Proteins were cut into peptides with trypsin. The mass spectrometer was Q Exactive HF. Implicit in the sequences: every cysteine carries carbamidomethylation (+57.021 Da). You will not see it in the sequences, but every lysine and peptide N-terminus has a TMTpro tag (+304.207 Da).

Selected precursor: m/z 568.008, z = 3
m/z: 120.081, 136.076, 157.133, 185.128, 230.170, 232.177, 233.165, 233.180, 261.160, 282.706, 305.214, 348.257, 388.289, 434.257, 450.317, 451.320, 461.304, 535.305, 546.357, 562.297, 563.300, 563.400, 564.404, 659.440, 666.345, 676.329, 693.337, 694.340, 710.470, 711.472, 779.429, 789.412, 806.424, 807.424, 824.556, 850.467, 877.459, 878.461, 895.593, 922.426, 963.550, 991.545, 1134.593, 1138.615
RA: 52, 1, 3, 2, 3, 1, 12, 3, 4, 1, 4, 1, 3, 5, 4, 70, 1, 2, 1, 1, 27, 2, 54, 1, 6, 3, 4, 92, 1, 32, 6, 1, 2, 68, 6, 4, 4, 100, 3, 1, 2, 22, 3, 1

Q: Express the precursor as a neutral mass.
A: The neutral mass is 1701.002 Da, from (m/z − 1.00728) × 3.

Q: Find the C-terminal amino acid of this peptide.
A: Lysine, symbol K.

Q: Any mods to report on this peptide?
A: No modifications to list.

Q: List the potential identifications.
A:
1) EEMLALFLK (0.99)

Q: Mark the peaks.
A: 451.320 -> y1, 564.404 -> y2, 282.706 -> y2^2+, 711.472 -> y3, 824.556 -> y4, 895.593 -> y5, 434.257 -> b1, 563.300 -> b2, 694.340 -> b3, 807.424 -> b4, 878.461 -> b5, 991.545 -> b6, 1138.615 -> b7, 676.329 -> b3-H2O, 789.412 -> b4-H2O, 535.305 -> a2, 666.345 -> a3, 779.429 -> a4, 850.467 -> a5, 963.550 -> a6, 157.133 -> internal-LA-CO, 185.128 -> internal-LA, 233.165 -> internal-LF-CO, 261.160 -> internal-LF, 120.081 -> F immonium, 305.214 -> whole tag

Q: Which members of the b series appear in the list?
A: b1, b2, b3, b4, b5, b6 and b7.

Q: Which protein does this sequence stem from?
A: GRB10 interacting GYF protein 2 (Gigyf2, A0A096MKC0), residues 46 to 54 (not unique: other genes encoding it, 1).